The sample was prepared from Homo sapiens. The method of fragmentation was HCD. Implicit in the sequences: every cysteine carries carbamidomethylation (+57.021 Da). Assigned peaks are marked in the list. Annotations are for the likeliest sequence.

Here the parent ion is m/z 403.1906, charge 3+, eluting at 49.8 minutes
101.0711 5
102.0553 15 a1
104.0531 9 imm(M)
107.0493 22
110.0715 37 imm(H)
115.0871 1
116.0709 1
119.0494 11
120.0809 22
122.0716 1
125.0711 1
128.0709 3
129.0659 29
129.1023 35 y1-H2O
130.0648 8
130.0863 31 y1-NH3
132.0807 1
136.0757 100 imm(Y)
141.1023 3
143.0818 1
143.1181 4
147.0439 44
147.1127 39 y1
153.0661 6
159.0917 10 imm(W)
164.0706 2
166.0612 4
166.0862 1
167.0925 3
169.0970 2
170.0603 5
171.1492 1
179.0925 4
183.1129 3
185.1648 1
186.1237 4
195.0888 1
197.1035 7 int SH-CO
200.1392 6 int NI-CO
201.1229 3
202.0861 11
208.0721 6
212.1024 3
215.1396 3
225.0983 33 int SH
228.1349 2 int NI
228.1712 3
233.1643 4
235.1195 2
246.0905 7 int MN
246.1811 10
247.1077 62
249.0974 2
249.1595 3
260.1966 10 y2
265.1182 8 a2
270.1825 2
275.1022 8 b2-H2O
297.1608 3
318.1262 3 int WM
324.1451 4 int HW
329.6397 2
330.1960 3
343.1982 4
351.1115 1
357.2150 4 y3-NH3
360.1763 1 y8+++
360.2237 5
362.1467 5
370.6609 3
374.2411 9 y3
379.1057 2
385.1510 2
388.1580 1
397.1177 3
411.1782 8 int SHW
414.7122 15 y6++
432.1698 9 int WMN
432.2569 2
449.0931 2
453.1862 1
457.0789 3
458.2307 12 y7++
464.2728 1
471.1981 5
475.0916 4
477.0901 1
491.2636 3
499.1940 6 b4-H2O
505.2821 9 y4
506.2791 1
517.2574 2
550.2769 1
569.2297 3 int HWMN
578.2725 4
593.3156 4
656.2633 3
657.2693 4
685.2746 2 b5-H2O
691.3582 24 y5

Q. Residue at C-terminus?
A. The residue is lysine (K).

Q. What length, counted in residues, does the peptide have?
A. Residues: 9.

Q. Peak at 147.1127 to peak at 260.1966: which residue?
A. Spacing 113.0839 -> leucine or isoleucine (L/I), residue mass 113.0841.

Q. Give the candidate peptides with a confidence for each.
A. EYSHWMNIK, probability 99%